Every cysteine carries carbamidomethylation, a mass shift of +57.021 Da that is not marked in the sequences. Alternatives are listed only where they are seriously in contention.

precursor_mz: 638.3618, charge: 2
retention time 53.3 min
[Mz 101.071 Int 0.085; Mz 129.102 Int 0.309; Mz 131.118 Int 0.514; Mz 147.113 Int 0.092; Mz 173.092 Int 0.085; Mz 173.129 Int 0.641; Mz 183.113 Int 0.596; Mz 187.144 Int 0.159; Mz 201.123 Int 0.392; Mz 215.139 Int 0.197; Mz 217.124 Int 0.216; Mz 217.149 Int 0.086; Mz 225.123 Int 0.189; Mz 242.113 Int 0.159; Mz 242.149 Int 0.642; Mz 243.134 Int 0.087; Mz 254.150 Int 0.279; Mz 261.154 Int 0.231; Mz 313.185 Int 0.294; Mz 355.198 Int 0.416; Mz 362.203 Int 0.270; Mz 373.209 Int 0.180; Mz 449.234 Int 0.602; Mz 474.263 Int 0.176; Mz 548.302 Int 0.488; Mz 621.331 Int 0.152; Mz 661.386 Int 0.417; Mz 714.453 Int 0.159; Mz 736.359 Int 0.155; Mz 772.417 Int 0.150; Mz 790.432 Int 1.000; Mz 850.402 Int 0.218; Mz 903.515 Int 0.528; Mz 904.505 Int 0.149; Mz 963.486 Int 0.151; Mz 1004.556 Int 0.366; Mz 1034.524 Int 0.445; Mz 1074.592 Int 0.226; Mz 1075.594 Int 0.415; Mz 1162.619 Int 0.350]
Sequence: LSATIELVSSQK, 0.99
Calculated monoisotopic mass: 1274.7082 Da
Mass error: +0.7 ppm
Share of listed intensity explained: 68%
Bond coverage: 10 of 11
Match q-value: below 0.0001
From protein: Phosphoenolpyruvate carboxylase (ppc, Q8DV10)
Residues: 109-120
Species: Streptococcus mutans
Measured neutral mass: 1274.709 Da
Order not fixed by the main ion series: S10-Q11
Ions assigned: 147.113 y1 +K; 362.203 y3 +SQ; 449.234 y4 +S; 548.302 y5 +V; 661.386 y6 +L; 790.432 y7 +E; 903.515 y8 +I; 1004.556 y9 +T; 1075.594 y10 +A; 1162.619 y11 +S; 201.123 b2 +LS; 373.209 b4 +AT; 129.102 y1-H2O; 772.417 y7-H2O; 183.113 b2-H2O; 254.150 b3-H2O; 355.198 b4-H2O; 173.129 a2; 173.092 int(AT); 187.144 int(TI-CO); 215.139 int(TI); 225.123 int(IE-H2O); 243.134 int(IE); 101.071 imm Q

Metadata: The sample is from Streptococcus mutans serotype C. Sample details: material: cytoplasmic membrane; medium: Terleckyj defined medium; genotype: srtA deletion. Proteins were cut into peptides with trypsin. Acquired on Q Exactive HF.